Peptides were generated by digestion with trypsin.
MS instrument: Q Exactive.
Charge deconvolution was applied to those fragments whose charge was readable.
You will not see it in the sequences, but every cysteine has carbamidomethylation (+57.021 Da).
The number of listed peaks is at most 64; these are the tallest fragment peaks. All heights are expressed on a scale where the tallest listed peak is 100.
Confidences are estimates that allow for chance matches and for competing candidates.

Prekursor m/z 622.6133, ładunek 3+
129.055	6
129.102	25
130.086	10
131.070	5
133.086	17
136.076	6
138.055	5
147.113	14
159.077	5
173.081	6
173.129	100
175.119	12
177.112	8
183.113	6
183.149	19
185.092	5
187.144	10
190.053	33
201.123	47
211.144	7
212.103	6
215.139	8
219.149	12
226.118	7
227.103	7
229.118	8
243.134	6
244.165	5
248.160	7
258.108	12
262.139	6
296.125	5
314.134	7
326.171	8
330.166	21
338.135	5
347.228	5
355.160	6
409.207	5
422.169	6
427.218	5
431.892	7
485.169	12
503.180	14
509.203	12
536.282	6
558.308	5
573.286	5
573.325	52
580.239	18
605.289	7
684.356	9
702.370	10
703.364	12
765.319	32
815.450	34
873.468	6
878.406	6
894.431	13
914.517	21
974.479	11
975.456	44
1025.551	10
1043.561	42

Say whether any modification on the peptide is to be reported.
Yes, specifically acetylation on the N-terminus and oxidation on M1.

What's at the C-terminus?
Lysine, i.e. K.

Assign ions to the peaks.
y9 975.456
b1 190.053
y7 765.319
y1-H2O 129.102
y5 580.239
y1 147.113
b4-H2O 503.180
y4 509.203
y1-NH3 130.086
y3 422.169
y2 262.139
y8 878.406
int. QEP 355.160

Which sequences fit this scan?
- [Acetyl]-M[Oxidation]ETTIQEPLGQASCDK (confidence 99%)